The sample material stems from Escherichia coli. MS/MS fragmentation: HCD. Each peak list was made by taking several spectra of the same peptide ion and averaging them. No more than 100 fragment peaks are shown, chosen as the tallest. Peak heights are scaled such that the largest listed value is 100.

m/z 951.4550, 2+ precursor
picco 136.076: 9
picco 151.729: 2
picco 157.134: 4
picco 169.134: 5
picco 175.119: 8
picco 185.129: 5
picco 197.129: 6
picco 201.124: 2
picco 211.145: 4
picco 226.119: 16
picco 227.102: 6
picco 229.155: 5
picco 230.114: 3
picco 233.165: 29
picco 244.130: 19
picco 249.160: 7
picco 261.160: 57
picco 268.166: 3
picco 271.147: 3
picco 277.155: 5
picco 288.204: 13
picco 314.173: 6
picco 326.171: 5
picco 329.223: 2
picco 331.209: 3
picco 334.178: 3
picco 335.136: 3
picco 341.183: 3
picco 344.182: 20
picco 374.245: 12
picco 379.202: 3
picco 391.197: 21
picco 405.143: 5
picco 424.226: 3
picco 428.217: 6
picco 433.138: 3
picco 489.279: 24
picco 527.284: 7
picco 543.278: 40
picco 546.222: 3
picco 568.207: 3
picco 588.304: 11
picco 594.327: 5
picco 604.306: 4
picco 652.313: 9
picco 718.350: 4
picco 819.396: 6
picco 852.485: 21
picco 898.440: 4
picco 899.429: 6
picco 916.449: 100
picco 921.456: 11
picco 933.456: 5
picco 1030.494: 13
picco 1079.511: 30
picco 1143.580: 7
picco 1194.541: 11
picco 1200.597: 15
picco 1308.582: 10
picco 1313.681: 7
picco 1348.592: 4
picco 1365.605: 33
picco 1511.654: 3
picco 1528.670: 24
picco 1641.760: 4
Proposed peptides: {"LFIYGNDYPTNDGTGVR": "firm"}
Molecular formula: C85H124N22O28; Calculated monoisotopic mass: 1900.8955 Da
Peak identities:
136.076,immonium Y
175.119,y(1)
233.165,a(2)
249.160,int IY-CO
261.160,b(2)
277.155,int IY
331.209,y(3)
334.178,int IYG
335.136,int YGN
374.245,b(3)
424.226,int FIY
489.279,y(5)
594.327,b(5)
604.306,y(6)
718.350,y(7)
819.396,y(8)
898.440,y(9)-H2O
899.429,y(9)-NH3
916.449,y(9)
1079.511,y(10)
1194.541,y(11)
1308.582,y(12)
1365.605,y(13)
1511.654,y(14)-NH3
1528.670,y(14)
1641.760,y(15)